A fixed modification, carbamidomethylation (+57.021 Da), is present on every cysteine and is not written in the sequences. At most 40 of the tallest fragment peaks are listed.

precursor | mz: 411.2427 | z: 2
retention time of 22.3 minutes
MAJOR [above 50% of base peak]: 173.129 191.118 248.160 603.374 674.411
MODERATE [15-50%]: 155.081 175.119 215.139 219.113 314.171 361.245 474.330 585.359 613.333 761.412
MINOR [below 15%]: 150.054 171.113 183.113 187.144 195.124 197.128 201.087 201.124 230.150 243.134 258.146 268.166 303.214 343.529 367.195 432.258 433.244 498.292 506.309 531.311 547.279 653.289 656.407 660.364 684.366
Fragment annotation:
248.160 y2 +TK
361.245 y3 +L
474.330 y4 +I
603.374 y5 +E
674.411 y6 +A
219.113 b2 +FA
230.150 y2-H2O
585.359 y5-H2O
656.407 y6-H2O
191.118 a2
187.144 internal-LT-CO
197.128 internal-LT-H2O
201.087 internal-AE
215.139 internal-LT
243.134 internal-EI
314.171 internal-AEI
Top candidate: FAEILTK
Assignment confidence: confident
Runners-up: n/a
Mods: none
Error: +1.7 ppm
Cleavages seen: 5 of 6
Observed mass: 820.471 Da
Order taken from the database: T6-K7

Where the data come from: Origin (species): Nicotiana benthamiana. Recorded for this sample: material: leaf; treatment: biotin labelling; extract: streptavidin enrichment of biotinylated proteins. The proteins underwent trypsin digestion. Tandem mass spectra were obtained on Q Exactive by means of HCD fragmentation.